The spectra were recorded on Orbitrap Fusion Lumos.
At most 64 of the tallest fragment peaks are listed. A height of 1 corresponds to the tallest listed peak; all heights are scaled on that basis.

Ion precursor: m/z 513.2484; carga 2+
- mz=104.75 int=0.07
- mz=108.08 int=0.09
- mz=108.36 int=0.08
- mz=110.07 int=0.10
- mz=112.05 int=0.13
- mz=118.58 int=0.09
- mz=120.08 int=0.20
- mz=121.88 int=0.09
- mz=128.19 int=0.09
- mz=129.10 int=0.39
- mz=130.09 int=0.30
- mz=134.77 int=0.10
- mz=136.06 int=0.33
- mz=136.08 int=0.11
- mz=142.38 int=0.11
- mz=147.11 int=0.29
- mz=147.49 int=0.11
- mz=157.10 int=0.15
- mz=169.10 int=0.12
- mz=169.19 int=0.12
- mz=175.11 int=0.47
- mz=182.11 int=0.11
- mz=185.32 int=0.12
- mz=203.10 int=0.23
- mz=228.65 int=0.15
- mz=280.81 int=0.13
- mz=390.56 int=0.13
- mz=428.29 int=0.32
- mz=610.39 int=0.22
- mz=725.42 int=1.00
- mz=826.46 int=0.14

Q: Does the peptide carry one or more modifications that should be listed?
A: Yes. Modification(s): phosphorylation on S4.

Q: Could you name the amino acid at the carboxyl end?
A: K = lysine.

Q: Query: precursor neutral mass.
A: The value is 1024.482 Da, the product of (m/z − 1.00728) and 2.

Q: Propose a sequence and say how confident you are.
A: TTDS[+79.9663]LPAIK (0.99)

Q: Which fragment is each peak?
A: y1 147.11, y4 428.29, b2 203.10, y1-H2O 129.10, y1-NH3 130.09, y6-H3PO4 610.39, y7-H3PO4 725.42, y8-H3PO4 826.46, a2 175.11, int PA 169.10

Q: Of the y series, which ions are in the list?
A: y1 and y4.

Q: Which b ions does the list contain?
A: b2.

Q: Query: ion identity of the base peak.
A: m/z 725.42, ion y7-H3PO4, the last 7 residues (DSLPAIK), charge 1+ after loss of phosphoric acid.